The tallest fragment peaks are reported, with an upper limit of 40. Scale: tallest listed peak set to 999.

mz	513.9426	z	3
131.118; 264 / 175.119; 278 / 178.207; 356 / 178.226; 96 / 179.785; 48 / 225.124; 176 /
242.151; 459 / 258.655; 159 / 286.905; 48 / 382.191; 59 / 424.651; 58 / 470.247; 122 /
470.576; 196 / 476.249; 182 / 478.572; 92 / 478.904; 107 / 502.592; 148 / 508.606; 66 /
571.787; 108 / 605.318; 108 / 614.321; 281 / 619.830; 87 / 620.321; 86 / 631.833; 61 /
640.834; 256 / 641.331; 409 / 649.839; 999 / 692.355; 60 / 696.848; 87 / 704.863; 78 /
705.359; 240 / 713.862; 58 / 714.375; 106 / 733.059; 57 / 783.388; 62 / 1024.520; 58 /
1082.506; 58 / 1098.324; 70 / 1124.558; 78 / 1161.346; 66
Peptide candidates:
1. LQAGTGRPQDANRR (highly likely, 90%)
Elemental formula: C61H106N26O21; Precursor mass error: +2.2 ppm; Explained intensity: 58%; Bonds covered: 5 of 13; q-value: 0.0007; Precursor neutral mass: 1538.806 Da
Fragment annotation:
ion	m/z
y1	175.119
b2-NH3	225.124
b2	242.151
y4++	258.655
y13+++	476.249
y11-H2O++	605.318
y11++	614.321
y12-H2O++	640.834
y12-NH3++	641.331
y12++	649.839
y13-H2O++	704.863
y13-NH3++	705.359
b10	1024.520

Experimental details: Taxon: Macaca mulatta. The enzyme used for digestion was trypsin. Acquired on Orbitrap Fusion Lumos with HCD.